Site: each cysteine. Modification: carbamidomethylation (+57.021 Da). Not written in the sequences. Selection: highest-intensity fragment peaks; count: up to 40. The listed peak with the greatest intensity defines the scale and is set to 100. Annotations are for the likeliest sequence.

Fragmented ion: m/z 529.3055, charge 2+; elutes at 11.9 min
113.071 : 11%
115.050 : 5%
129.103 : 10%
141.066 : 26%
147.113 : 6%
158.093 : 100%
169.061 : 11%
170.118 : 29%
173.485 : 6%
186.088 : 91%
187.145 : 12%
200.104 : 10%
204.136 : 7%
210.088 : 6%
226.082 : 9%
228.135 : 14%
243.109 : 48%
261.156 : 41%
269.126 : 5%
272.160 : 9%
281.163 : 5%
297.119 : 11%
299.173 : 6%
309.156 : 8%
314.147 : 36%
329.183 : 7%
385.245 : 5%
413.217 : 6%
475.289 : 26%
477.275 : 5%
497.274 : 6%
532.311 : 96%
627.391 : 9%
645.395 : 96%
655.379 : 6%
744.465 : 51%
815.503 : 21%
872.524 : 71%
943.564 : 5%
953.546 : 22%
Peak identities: y1 +K = 147.113 | y2 +G = 204.136 | y3 +G = 261.156 | y4 +K[+86.0368] = 475.289 | y5 +G = 532.311 | y6 +I = 645.395 | y7 +V = 744.465 | y8 +A = 815.503 | y9 +G = 872.524 | y10 +A = 943.564 | b2 +NA = 186.088 | b3 +G = 243.109 | b4 +A = 314.147 | b5 +V = 413.217 | y1-H2O = 129.103 | b2-NH3 = 169.061 | b3-NH3 = 226.082 | b4-NH3 = 297.119 | a2 = 158.093 | int GG = 115.050 | int AGA = 200.104 | int GAV = 228.135 | int GK[+86.0368] = 272.160 | int AGAV = 299.173 | int GK[+86.0368]G = 329.183 | int IGK[+86.0368] = 385.245
Peptide call: NAGAVIGK[+86.0368]GGK (confidence 90%)
Calculated mass: 1056.5928 Da
Precursor error: +3.5 ppm
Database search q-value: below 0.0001
From protein: Heterogeneous nuclear ribonucleoprotein K (Hnrnpk, P61979)
Organism: Mus musculus

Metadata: The sample analysed here came from Mus musculus. Enzyme used for proteolysis: trypsin. Instrument and fragmentation method: Q Exactive Plus, HCD.